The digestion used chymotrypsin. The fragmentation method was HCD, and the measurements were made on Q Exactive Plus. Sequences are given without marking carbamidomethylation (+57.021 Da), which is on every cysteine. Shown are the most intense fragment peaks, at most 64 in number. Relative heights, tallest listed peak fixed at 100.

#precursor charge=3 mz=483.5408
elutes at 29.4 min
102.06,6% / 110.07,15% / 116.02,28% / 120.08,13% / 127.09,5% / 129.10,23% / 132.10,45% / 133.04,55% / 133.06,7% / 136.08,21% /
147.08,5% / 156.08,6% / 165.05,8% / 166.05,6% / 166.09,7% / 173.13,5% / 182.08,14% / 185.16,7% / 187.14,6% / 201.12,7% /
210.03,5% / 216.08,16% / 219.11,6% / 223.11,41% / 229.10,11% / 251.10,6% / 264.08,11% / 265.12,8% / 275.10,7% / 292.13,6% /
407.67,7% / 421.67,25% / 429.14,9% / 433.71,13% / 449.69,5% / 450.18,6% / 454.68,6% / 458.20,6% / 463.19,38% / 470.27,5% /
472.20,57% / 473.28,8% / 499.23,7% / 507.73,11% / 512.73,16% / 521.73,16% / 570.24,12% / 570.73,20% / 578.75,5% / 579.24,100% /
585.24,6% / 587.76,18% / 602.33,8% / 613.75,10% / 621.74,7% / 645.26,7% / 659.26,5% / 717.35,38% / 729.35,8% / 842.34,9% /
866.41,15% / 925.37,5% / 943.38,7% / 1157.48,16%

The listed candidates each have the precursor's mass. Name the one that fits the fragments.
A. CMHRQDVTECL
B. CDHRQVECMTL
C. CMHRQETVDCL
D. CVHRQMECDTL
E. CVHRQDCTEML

The answer is C. Count of matched b and y ions: 7 for A, 2 for B, 12 for C, 2 for D and 2 for E.

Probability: 0.99
What each peak is: 102.06 is immonium E | 110.07 is immonium H | 132.10 is y1 | 133.04 is a1 | 173.13 is TV-CO internal | 201.12 is TV internal | 264.08 is a2 | 292.13 is y2 | 421.67 is b6++ | 429.14 is b3 | 463.19 is b7-H2O++ | 472.20 is b7++ | 512.73 is b8-H2O++ | 521.73 is b8++ | 570.24 is b9-H2O++ | 570.73 is b9-NH3++ | 579.24 is b9++ | 585.24 is b4 | 659.26 is b10++ | 842.34 is b6 | 925.37 is b7-H2O | 943.38 is b7 | 1157.48 is b9